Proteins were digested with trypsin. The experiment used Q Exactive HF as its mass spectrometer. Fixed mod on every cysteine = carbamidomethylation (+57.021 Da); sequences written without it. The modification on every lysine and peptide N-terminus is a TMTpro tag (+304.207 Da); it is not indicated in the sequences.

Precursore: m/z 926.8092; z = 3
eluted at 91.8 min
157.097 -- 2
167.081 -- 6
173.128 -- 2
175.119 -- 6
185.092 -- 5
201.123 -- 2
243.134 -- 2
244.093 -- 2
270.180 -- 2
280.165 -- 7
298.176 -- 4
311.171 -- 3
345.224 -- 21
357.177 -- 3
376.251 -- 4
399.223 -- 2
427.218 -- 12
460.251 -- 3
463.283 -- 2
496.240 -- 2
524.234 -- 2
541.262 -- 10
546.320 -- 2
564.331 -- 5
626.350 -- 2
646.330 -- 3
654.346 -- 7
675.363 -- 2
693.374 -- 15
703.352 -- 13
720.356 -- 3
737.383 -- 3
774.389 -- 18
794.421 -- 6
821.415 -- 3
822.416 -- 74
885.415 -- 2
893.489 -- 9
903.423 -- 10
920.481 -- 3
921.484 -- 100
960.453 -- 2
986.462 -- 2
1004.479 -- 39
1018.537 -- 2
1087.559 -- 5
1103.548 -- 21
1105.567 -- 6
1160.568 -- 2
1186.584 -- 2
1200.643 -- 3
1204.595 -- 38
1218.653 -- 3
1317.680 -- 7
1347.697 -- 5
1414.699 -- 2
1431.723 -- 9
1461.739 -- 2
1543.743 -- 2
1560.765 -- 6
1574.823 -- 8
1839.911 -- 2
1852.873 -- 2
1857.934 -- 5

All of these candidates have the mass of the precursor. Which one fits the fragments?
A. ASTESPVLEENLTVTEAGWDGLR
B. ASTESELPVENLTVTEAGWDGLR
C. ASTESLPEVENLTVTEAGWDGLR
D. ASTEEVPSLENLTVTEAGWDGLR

D, which is ASTEEVPSLENLTVTEAGWDGLR.

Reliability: almost certain, 99%
Peak identities: 157.097 PS-CO internal, 167.081 PS-H2O internal, 173.128 SL-CO internal, 175.119 y1, 185.092 PS internal, 201.123 SL internal, 243.134 LE internal, 244.093 EN internal, 280.165 PSL-H2O internal, 298.176 PSL internal, 345.224 y3, 357.177 LEN internal, 376.251 b1, 427.218 PSLE internal, 460.251 y4, 463.283 b2, 541.262 PSLEN internal, 546.320 b3-H2O, 564.331 b3, 646.330 y5, 654.346 PSLENL internal, 675.363 b4-H2O, 693.374 b4, 703.352 y6, 774.389 y7, 794.421 a5, 822.416 b5, 885.415 y8-H2O, 893.489 a6, 903.423 y8, 921.484 b6, 986.462 y9-H2O, 1004.479 y9, 1018.537 b7, 1087.559 b8-H2O, 1103.548 y10, 1105.567 b8, 1186.584 y11-H2O, 1200.643 b9-H2O, 1204.595 y11, 1218.653 b9, 1317.680 y12, 1347.697 b10, 1414.699 y13-NH3, 1431.723 y13, 1461.739 b11, 1543.743 y14-NH3, 1560.765 y14, 1574.823 b12, 1839.911 y17-H2O, 1857.934 y17